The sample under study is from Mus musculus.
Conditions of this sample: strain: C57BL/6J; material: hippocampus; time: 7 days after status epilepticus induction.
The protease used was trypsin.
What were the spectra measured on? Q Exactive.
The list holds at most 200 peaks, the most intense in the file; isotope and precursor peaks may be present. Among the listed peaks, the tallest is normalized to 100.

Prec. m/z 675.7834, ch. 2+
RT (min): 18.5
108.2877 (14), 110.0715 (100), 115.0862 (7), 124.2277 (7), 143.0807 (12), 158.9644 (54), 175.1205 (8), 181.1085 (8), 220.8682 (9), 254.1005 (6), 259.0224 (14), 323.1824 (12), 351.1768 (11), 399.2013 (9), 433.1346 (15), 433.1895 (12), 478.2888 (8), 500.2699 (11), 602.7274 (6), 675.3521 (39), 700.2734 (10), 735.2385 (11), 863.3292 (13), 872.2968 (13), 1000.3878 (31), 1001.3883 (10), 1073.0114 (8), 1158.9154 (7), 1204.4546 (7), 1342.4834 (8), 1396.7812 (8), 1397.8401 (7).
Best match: AAAHHYGAQC[Carbamidomethyl]DK, carrying a sodium ion in place of a proton (+21.982 Da) at an undetermined site (40%); something unlisted (60%)
Precursor neutral mass: 1349.552 Da
Ions assigned: 110.0715 immonium H | 115.0862 a2 | 143.0807 b2 | 323.1824 a4 | 351.1768 b4 | 602.7274 b11^2 | 700.2734 y6 | 863.3292 y7 | 1000.3878 y8 | 1001.3883 y8 iso1 | 1204.4546 b11